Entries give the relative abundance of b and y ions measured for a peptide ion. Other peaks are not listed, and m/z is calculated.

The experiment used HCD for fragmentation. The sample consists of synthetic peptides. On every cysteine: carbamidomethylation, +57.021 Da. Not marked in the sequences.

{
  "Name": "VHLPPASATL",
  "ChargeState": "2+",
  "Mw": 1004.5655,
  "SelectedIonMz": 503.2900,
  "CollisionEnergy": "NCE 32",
  "data": [[132.102, 41, "y1"], [233.150, 100, "y2"], [237.135, 83, "b2"], [272.666, 7, "b5++"], [304.187, 3, "y3"], [308.184, 4, "b6++"], [350.219, 96, "b3"], [351.700, 12, "b7++"], [387.219, 2, "b8++"], [437.743, 5, "b9++"], [447.271, 7, "b4"], [462.256, 1, "y5"], [559.309, 4, "y6"], [615.361, 23, "b6"], [656.361, 10, "y7"], [702.393, 40, "b7"], [773.430, 66, "b8"], [874.478, 12, "b9"]]
}

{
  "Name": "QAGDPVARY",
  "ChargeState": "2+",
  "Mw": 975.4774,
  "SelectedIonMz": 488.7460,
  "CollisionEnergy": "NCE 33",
  "data": [[182.081, 2, "y1"], [200.103, 4, "b2"], [303.174, 23, "y5++"], [338.182, 3, "y2"], [398.209, 9, "b8++"], [409.219, 17, "y3"], [508.288, 10, "y4"], [605.341, 100, "y5"], [720.367, 3, "y6"], [777.389, 17, "y7"], [848.426, 7, "y8"]]
}

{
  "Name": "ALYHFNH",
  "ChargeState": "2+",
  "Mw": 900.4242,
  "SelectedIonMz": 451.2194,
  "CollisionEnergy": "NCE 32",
  "data": [[156.077, 100, "y1"], [185.128, 43, "b2"], [243.129, 15, "b4++"], [270.120, 57, "y2"], [277.627, 87, "y4++"], [359.159, 59, "y5++"], [415.701, 12, "y6++"], [417.188, 84, "y3"], [485.251, 11, "b4"], [554.247, 68, "y4"], [632.319, 7, "b5"], [717.310, 45, "y5"], [746.362, 7, "b6"]]
}

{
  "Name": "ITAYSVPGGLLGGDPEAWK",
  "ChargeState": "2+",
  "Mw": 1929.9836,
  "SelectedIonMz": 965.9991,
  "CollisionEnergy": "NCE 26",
  "data": [[215.139, 1, "b2"], [286.176, 2, "b3"], [333.192, 2, "y2"], [404.229, 2, "y3"], [449.239, 3, "b4"], [536.271, 3, "b5"], [630.325, 15, "y5"], [635.340, 13, "b6"], [648.833, 13, "y13++"], [698.367, 3, "y14++"], [802.373, 2, "y7"], [823.415, 2, "y16++"], [859.394, 8, "y8"], [972.479, 5, "y9"], [1072.604, 1, "b11"], [1085.563, 2, "y10"], [1142.584, 2, "y11"], [1199.605, 3, "y12"], [1296.658, 100, "y13"], [1395.727, 4, "y14"], [1482.759, 4, "y15"]]
}

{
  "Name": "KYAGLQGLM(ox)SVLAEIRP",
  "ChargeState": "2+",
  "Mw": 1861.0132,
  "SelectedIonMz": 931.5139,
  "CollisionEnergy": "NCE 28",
  "data": [[116.071, 20, "y1"], [272.172, 47, "y2"], [292.166, 20, "b2"], [363.203, 27, "b3"], [385.256, 100, "y3"], [514.298, 33, "y4"], [533.308, 60, "b5"], [585.336, 53, "y5"], [661.367, 47, "b6"], [698.420, 60, "y6"], [797.488, 20, "y7"], [831.472, 33, "b8"], [867.466, 33, "y16++"], [873.982, 100, "b16++"], [884.520, 47, "y8"], [978.508, 20, "b9"], [1031.555, 27, "y9"], [1144.639, 20, "y10"], [1201.661, 100, "y11"], [1329.719, 53, "y12"]]
}

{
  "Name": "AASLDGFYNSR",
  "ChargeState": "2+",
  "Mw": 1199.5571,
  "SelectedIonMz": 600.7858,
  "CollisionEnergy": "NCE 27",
  "data": [[143.081, 20, "b2"], [175.119, 3, "y1"], [230.114, 28, "b3"], [262.151, 5, "y2"], [343.198, 3, "b4"], [376.194, 9, "y3"], [429.691, 2, "y7++"], [458.225, 5, "b5"], [486.233, 3, "y8++"], [529.749, 6, "y9++"], [539.257, 28, "y4"], [565.267, 1, "y10++"], [686.326, 12, "y5"], [743.347, 65, "y6"], [858.374, 100, "y7"], [971.458, 19, "y8"], [1058.490, 25, "y9"]]
}

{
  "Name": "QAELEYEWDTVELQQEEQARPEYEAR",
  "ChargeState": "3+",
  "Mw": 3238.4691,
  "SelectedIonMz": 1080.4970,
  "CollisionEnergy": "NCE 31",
  "data": [[175.119, 15, "y1"], [200.103, 32, "b2"], [246.156, 39, "y2"], [329.146, 51, "b3"], [442.230, 9, "b4"], [538.262, 15, "y4"], [560.281, 9, "y9++"], [571.272, 9, "b5"], [624.802, 7, "y10++"], [689.323, 11, "y11++"], [734.336, 4, "b6"], [753.353, 10, "y12++"], [764.357, 26, "y6"], [817.382, 17, "y13++"], [863.378, 4, "b7"], [873.924, 34, "y14++"], [920.458, 1, "y7"], [938.445, 33, "y15++"], [987.979, 27, "y16++"], [1038.503, 89, "y17++"], [1096.017, 66, "y18++"], [1119.554, 4, "y9"], [1189.056, 100, "y19++"], [1248.597, 4, "y10"], [1253.578, 72, "y20++"], [1335.109, 78, "y21++"], [1399.631, 39, "y22++"], [1456.173, 22, "y23++"], [1520.694, 15, "y24++"]]
}

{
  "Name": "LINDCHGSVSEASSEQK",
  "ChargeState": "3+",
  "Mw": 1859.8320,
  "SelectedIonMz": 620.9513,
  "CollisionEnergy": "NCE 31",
  "data": [[147.113, 6, "y1"], [227.175, 21, "b2"], [275.171, 12, "y2"], [341.218, 2, "b3"], [404.214, 3, "y3"], [491.246, 8, "y4"], [542.248, 1, "b10++"], [578.278, 18, "y5"], [623.289, 11, "y12++"], [649.315, 23, "y6"], [703.304, 16, "y13++"], [760.818, 11, "y14++"], [778.358, 10, "y7"], [817.839, 100, "y15++"], [865.390, 29, "y8"], [874.381, 25, "y16++"], [897.388, 3, "b8"], [964.458, 5, "y9"], [996.457, 2, "b9"], [1051.490, 5, "y10"], [1108.512, 16, "y11"], [1245.571, 5, "y12"]]
}